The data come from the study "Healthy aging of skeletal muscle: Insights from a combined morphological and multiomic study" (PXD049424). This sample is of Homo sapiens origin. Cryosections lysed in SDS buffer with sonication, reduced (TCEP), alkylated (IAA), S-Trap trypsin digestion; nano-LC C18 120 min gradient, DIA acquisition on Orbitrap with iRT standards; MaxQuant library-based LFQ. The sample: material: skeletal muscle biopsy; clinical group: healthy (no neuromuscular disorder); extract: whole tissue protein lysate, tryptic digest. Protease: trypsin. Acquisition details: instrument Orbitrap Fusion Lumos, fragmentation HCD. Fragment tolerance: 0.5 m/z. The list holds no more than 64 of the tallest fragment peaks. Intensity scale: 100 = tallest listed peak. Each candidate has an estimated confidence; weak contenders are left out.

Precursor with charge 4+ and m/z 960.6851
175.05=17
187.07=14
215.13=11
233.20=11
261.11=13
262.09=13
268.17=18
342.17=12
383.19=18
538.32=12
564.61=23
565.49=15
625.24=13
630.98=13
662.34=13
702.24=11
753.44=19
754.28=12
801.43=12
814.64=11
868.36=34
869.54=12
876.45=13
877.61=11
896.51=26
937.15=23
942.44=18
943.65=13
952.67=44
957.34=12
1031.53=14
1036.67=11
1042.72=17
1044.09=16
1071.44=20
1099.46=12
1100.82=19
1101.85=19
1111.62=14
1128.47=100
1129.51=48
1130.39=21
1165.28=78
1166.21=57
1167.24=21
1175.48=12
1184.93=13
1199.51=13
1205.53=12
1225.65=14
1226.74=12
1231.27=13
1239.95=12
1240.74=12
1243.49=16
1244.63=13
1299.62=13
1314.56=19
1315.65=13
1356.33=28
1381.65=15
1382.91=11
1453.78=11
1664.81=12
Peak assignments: y1 +R at 175.05, y2 +S at 262.09, y5 +SFE at 625.24, y6 +Q at 753.44, y7 +D at 868.36, y8 +Y at 1031.53, y9 +P at 1128.47, y10 +D at 1243.49, y11 +A at 1314.56, b2 +IT at 215.13, b11 at 1111.62, b17++ at 937.15, b21++ at 1165.28, b25++ at 1356.33, b3-H2O at 268.17, y4 or b6-H2O at 538.32, y7 isotope at 869.54, y9 isotope at 1129.51, y10 isotope at 1244.63, y11 isotope at 1315.65
Possible peptides:
* ITAAQALAHAYFAQYHDPDDEPVADPYDQSFESR via the M+1 peak, probability 0.70
* ITAAQALAHAYFAQ[+0.9840]YHDPDDEPVADPYDQSFESR, probability 0.15
* none of these, probability 0.15
Source protein: Mitogen-activated protein kinase 14 (MAPK14, Q16539)
Protein positions: 297-330